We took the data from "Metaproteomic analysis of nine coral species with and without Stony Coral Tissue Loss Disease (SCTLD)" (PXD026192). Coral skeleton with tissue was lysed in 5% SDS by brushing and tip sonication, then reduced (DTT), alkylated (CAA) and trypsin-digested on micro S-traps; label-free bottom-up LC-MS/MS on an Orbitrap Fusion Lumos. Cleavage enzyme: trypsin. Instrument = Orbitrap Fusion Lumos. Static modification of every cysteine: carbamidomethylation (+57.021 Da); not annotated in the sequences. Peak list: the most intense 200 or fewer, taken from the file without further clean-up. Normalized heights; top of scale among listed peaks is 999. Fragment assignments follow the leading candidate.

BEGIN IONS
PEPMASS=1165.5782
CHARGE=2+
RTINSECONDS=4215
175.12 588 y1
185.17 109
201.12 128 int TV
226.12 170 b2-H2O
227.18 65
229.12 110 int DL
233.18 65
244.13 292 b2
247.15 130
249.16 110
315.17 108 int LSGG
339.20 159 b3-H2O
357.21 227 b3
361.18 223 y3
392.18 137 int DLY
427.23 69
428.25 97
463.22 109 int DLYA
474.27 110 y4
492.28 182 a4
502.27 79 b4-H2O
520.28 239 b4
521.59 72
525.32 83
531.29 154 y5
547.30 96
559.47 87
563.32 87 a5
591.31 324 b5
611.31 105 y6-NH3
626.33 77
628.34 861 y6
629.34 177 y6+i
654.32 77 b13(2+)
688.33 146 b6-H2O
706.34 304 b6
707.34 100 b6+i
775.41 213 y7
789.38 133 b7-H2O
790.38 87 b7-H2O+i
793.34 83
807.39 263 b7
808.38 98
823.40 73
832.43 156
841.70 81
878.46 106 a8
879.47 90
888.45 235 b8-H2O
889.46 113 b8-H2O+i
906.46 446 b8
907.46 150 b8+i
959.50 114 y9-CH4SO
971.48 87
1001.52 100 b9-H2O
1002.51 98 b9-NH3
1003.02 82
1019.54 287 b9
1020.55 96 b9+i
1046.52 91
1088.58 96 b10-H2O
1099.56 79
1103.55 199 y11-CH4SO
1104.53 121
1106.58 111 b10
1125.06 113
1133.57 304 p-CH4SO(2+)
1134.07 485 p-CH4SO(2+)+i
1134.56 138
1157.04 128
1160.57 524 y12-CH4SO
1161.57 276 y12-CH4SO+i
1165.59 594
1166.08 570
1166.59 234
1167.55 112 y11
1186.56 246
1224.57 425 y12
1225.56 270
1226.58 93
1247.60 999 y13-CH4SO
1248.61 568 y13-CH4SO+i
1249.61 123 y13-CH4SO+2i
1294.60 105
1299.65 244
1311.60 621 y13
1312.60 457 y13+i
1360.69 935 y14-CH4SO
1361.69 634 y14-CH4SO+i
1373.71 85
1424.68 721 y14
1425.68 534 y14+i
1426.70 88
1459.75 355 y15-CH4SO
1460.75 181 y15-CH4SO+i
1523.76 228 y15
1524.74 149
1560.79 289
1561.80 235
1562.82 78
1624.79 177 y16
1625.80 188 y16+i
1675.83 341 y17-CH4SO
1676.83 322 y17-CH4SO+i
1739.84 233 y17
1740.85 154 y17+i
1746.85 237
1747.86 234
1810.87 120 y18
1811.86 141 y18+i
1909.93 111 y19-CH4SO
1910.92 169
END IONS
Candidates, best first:
  KDLYAN(deam)TVLSGGSTM(ox)FPGIADR, confident, 99%
Formula: C101H160N26O35S
Explained intensity: 74%
Cleavages seen: 17 of 21
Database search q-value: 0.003
Observed mass: 2329.142 Da
Order taken from the database: K1-D2, G12-S13, T14-M15, A20-D21